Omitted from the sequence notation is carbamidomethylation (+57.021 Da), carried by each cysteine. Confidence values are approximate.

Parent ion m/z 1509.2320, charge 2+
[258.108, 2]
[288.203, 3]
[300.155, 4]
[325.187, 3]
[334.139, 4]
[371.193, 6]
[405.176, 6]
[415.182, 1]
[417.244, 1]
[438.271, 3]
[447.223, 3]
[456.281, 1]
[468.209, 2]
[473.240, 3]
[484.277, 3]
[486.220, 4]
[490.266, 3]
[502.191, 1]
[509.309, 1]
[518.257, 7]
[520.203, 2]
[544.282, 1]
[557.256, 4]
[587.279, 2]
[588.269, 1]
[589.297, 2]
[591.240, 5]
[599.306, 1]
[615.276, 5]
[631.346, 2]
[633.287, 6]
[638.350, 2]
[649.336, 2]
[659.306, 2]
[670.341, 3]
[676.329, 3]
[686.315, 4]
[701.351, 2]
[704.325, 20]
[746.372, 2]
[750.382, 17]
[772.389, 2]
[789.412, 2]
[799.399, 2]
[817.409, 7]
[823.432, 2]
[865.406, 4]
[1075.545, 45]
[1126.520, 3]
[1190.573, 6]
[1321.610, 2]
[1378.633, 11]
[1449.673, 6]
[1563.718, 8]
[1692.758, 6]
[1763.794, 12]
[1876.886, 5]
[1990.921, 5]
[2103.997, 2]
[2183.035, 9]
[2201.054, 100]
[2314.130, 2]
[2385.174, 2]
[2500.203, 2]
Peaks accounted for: y2 +LR = 288.203 | y3 +E = 417.244 | y5 +MT = 649.336 | y6 +T = 750.382 | y7 +D = 865.406 | y9 +PI = 1075.545 | y10 +D = 1190.573 | y11 +M = 1321.610 | y12 +G = 1378.633 | y13 +A = 1449.673 | y14 +N = 1563.718 | y15 +E = 1692.758 | y16 +A = 1763.794 | y17 +L = 1876.886 | y18 +N = 1990.921 | y19 +L = 2103.997 | y20 +P = 2201.054 | y21 +I = 2314.130 | y22 +A = 2385.174 | b3 +FAD = 334.139 | b4 +A = 405.176 | b5 +L = 518.257 | b6 +D = 633.287 | b7 +A = 704.325 | b8 +I = 817.409 | y20-H2O = 2183.035 | b6-H2O = 615.276 | b7-H2O = 686.315 | b8-H2O = 799.399 | a5 = 490.266 | a7 = 676.329 | a8 = 789.412 | internal ADA = 258.108 | internal DAL = 300.155 | internal PLN = 325.187 | internal ADAL = 371.193 | internal DALD = 415.182 | internal IPLN = 438.271 | internal PLNLA = 509.309 | internal PLNLAE = 638.350 | internal PIDTMT = 659.306
Proposed peptides:
  FADALDAIPLNLAENAGMDPIDTMTELR, very high
Calculated mass: 3016.4522 Da; Precursor mass error: -0.9 ppm; Matched intensity: 86%; Cleavages seen: 22 of 27; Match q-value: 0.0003; Taxon: Nitrososphaera viennensis

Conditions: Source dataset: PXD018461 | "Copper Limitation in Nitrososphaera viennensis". Derived from Nitrososphaera viennensis EN76. Sample details: strain: EN76; material: cells; treatment: copper limitation (TETA chelator); time: 13 days; extract: TRIzol protein extract. Digestion of the proteins employed trypsin. MS/MS acquired on Q Exactive Plus. Peaks come from MaxQuant's processed lists, in which most multiply charged fragments are given as 1+.